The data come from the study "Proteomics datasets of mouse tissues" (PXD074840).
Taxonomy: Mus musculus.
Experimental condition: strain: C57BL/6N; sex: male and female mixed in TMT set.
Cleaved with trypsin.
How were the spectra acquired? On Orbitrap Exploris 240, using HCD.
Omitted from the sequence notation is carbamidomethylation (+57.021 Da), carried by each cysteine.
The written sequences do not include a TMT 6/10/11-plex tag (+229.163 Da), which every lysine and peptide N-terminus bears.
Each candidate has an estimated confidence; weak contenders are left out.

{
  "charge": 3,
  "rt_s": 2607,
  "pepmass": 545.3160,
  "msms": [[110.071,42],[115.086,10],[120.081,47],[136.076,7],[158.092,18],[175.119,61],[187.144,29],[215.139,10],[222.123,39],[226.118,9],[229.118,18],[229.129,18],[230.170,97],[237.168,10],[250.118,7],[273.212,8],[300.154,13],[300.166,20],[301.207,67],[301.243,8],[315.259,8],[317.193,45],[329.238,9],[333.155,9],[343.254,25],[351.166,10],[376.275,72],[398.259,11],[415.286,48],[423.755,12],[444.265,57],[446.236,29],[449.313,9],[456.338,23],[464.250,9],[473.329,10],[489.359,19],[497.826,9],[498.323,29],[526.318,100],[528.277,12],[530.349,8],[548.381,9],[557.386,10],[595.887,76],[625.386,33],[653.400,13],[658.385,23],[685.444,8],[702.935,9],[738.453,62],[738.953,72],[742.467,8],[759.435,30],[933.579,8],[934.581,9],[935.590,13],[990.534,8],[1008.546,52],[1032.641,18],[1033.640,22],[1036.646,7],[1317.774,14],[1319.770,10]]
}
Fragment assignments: 230.170 [cleaved tag], 315.259 [a_1], 343.254 [b_1], 376.275 [y_1], 456.338 [b_2], 489.359 [y_2], 557.386 [b_3], 685.444 [b_4], 742.467 [b_5]
First choice: LITQGENCIK (90%)
Elemental formula: C65[13C]8H126N16[15N]2O21S | Theoretical neutral mass: 1632.9275 Da | Error: -0.8 ppm | Cleavages seen: 7 of 9 | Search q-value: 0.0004 | Protein: Complement C3 (C3, P01027) | Residues: 713-722 | Taxon: Mus musculus | Precursor neutral mass: 1632.926 Da | Residues whose order the peaks leave open: E6-C8